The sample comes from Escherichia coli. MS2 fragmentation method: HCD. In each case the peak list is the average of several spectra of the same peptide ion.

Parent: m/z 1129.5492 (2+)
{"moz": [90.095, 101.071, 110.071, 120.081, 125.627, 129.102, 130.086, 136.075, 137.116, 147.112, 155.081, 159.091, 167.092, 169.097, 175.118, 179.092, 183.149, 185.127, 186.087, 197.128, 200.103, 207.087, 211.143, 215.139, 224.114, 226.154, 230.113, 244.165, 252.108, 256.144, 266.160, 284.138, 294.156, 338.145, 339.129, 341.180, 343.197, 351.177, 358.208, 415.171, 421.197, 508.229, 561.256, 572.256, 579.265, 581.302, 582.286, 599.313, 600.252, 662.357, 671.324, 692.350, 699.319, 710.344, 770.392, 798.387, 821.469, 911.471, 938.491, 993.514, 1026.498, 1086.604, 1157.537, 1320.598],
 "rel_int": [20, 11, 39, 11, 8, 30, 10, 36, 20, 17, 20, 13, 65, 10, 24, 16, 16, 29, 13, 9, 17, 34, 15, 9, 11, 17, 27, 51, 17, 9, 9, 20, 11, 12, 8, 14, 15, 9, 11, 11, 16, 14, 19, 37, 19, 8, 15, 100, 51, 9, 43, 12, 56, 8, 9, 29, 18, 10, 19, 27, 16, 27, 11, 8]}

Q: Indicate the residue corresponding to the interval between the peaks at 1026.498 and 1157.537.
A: Taking the difference yields 131.039, in agreement with methionine (M), residue mass 131.040.

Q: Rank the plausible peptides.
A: GQYGH[Carbamidomethyl]VVIDMYPLEPGSNPK, probability 99%

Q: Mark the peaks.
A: 147.11 -> y1 +K | 244.17 -> y2 +P | 358.21 -> y3 +N | 599.31 -> y6 +PGS | 938.49 -> y9 +PLE | 186.09 -> b2 +GQ | 600.25 -> b5 +YGH[Carbamidomethyl] | 699.32 -> b6 +V | 798.39 -> b7 +V | 911.47 -> b8 +I | 1026.50 -> b9 +D | 1157.54 -> b10 +M | 1320.60 -> b11 +Y | 129.10 -> y1-H2O | 130.09 -> y1-NH3 | 226.15 -> y2-H2O | 341.18 -> y3-NH3 | 581.30 -> y6-H2O | 582.29 -> y6-NH3 | 710.34 -> y7-H2O | 572.26 -> a5 | 671.32 -> a6 | 770.39 -> a7 | 155.08 -> int. PG | 183.15 -> int. PL-CO | 211.14 -> int. PL | 224.11 -> int. GH[Carbamidomethyl]-CO | 252.11 -> int. GH[Carbamidomethyl] | 266.16 -> int. H[Carbamidomethyl]V-CO | 294.16 -> int. H[Carbamidomethyl]V | 351.18 -> int. GH[Carbamidomethyl]V | 415.17 -> int. YGH[Carbamidomethyl] | 101.07 -> immonium Q | 110.07 -> immonium H | 136.08 -> immonium Y

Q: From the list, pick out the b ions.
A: b2, b5, b6, b7, b8, b9, b10 and b11.

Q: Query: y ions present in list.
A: y1, y2, y3, y6 and y9.